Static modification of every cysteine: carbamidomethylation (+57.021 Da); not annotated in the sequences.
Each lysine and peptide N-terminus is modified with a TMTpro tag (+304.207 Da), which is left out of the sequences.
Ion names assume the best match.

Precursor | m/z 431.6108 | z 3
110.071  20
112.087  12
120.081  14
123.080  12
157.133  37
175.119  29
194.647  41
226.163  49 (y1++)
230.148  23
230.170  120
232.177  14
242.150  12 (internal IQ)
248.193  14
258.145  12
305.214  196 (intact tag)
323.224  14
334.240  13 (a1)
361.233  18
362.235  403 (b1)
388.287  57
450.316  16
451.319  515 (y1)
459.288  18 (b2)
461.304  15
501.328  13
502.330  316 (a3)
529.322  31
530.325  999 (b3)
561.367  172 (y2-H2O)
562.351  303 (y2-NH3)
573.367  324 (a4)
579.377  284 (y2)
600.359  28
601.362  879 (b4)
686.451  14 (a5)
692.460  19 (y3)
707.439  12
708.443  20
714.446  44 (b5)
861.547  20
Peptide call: GPAAIQK 0.99
Formula: C46[13C]14H103N11[15N]4O15
Monoisotopic mass: 1291.8109 Da
Error: -0.3 ppm
Cleavages seen: 6 of 6
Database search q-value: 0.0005
Taxon: Homo sapiens

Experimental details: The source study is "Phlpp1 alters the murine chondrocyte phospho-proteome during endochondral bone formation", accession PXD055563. The sample material stems from Mus musculus. Experimental condition: material: chondrocytes; extract: phosphopeptide enriched (Fe-NTA); fraction: 11. Peptides were generated by digestion with trypsin. Instrument | Orbitrap Fusion Lumos.